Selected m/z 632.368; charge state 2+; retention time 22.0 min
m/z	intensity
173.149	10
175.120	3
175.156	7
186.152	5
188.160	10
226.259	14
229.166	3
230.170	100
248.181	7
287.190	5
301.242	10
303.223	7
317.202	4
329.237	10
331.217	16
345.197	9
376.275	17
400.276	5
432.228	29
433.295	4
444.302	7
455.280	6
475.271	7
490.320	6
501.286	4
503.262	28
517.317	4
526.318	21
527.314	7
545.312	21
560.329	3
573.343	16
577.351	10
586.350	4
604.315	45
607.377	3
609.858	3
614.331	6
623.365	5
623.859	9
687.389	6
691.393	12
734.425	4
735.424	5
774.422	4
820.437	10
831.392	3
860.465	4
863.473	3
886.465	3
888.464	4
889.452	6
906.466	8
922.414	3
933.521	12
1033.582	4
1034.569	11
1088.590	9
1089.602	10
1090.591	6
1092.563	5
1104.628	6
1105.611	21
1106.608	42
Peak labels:
376.275: y1 +K(tmt)
490.320: y2 +N
577.351: y3 +S
691.393: y4 +N
820.437: y5 +E
933.521: y6 +L
331.217: b1 +(tmt)-T
444.302: b2 +L
573.343: b3 +E
687.389: b4 +N
774.422: b5 +S
888.464: b6 +N
560.329: y3-NH3
303.223: a1
860.465: a6
623.365: precursor-H2O++
623.859: precursor-NH3++
230.170: whole tag
Best candidate: (tmt)-TLENSNK(tmt) (prob. 0.99)
Calculated mass: 1262.7236 Da
Matched intensity: 36%
Backbone bonds with an ion: 6 of 6
Species: Homo sapiens
Observed mass: 1262.721 Da
Residues the ladder does not order: none

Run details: Source organism: Homo sapiens. Sample details: strain: SaOS-2; material: osteosarcoma cells; tmt mix: MST4 overexpression and empty vector control, three replicates each. The digest was prepared with trypsin. Peptides were fragmented with HCD and the spectra were recorded on Orbitrap Fusion.